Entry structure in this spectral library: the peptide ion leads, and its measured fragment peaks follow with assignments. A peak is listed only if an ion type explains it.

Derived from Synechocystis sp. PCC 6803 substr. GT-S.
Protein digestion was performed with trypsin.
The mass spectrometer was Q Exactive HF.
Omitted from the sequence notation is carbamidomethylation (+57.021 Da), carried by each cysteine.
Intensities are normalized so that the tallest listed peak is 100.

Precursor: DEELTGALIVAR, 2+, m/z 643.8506
102.055	5	imm(E)
175.119	8	y1
197.128	5	internal-LT-H2O
215.138	10	internal-LT
217.082	34	a2
225.123	2	internal-EL-H2O
227.066	2	b2-H2O
241.082	2	internal-EE-H2O
243.133	4	internal-EL
245.076	68	b2
246.156	10	y2
259.092	4	internal-EE
326.170	4	internal-ELT-H2O
344.181	2	internal-ELT
345.224	16	y3
346.123	4	a3
354.164	2	internal-EEL-H2O
356.108	7	b3-H2O
372.177	2	internal-EEL
374.119	73	b3
448.290	2	y9-H2O^2
458.308	16	y4
459.209	2	a4
469.193	2	b4-H2O
487.203	11	b4
512.811	2	y10-H2O^2
513.310	2	y10-H2O^2 isotope
570.238	3	b5-H2O
571.392	20	y5
588.251	7	b5
634.845	5	parent-H2O^2
698.294	2	b7-H2O
699.450	74	y7
716.310	4	b7
782.482	2	y8-H2O
800.497	100	y8
829.394	2	b8
895.575	3	y9-H2O
913.582	32	y9
1024.612	3	y10-H2O
1042.625	15	y10
Estimated probability: 0.99

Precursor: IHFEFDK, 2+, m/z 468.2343
84.081	10	imm(K-NH3)
86.097	100	imm(L/I)
88.040	3	imm(D)
110.072	15	imm(H)
120.081	2	imm(F)
129.102	10	y1-H2O
130.086	11	y1-NH3
147.113	17	y1
223.155	4	a2
245.116	2	y2-NH3
251.150	30	b2
262.140	3	y2
398.217	3	b3
409.207	8	y3
411.692	57	y6^2
538.248	2	y4
685.318	31	y5
822.388	4	y6
Estimated probability: 0.99

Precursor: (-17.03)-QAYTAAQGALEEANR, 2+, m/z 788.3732
136.076	29	imm(Y)
173.092	4	internal-TA
175.119	12	y1
185.128	5	internal-AL
289.161	10	y2
318.144	7	a3
346.139	8	b3
360.199	17	y3
419.194	5	a4
429.176	82	b4-H2O
447.187	33	b4
472.219	7	y4-NH3
489.242	25	y4
500.213	91	b5-H2O
518.224	42	b5
571.250	4	b6-H2O
589.261	24	b6
618.284	31	y5
731.367	35	y6
774.341	25	b8
802.404	17	y7
845.378	6	b9
859.426	100	y8
969.475	5	y9-H2O
970.461	15	y9-NH3
987.484	54	y9
1041.494	5	y10-NH3
1058.521	60	y10
1129.558	20	y11
Estimated probability: 0.99